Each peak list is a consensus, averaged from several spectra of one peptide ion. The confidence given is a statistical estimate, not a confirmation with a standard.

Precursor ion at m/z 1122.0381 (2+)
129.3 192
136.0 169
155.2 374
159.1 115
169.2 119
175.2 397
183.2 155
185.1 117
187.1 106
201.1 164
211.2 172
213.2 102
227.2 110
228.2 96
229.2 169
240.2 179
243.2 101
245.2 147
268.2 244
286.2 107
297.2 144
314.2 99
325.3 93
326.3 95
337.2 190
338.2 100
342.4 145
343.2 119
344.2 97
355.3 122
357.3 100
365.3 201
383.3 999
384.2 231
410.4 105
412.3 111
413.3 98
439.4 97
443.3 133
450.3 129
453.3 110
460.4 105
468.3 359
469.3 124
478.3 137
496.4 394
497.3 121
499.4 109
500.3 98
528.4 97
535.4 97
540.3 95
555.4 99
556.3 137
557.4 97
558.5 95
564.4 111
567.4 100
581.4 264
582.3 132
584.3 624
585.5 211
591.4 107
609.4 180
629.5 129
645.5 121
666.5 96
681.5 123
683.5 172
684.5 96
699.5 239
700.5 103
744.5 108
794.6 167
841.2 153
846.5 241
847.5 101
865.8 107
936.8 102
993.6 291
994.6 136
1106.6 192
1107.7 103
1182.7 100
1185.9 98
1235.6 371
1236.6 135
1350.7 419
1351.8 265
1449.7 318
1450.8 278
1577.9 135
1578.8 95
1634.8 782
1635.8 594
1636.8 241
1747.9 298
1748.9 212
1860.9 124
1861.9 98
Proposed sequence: PGIDLLGQVDELFFDMYDR [firm]
Modifications: none
Share of listed intensity explained: 62%
Order not shown by the fragments: P1-G2, Y17-D18
Peak labels: 175.2 [y1 +R], 453.3 [y3 +YD], 584.3 [y4 +M], 699.5 [y5 +D], 846.5 [y6 +F], 993.6 [y7 +F], 1106.6 [y8 +L], 1235.6 [y9 +E], 1350.7 [y10 +D], 1449.7 [y11 +V], 1577.9 [y12 +Q], 1634.8 [y13 +G], 1747.9 [y14 +L], 1860.9 [y15 +L], 155.2 [b2 +PG], 268.2 [b3 +I], 383.3 [b4 +D], 496.4 [b5 +L], 609.4 [b6 +L], 666.5 [b7 +G], 794.6 [b8 +Q], 365.3 [b4-H2O], 478.3 [b5-H2O], 591.4 [b6-H2O], 240.2 [a3], 355.3 [a4], 468.3 [a5], 581.4 [a6], 136.0 [imm. Y], 384.2 [b4 M+1], 497.3 [b5 M+1], 585.5 [y4 M+1], 700.5 [y5 M+1], 847.5 [y6 M+1], 994.6 [y7 M+1], 1107.7 [y8 M+1], 1236.6 [y9 M+1], 1351.8 [y10 M+1], 1450.8 [y11 M+1], 1578.8 [y12 M+1], 1635.8 [y13 M+1], 1748.9 [y14 M+1], 1861.9 [y15 M+1]

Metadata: The sample analysed here came from Zea mays. The data were collected using HCD fragmentation. Fragment tolerance: 0.5 m/z.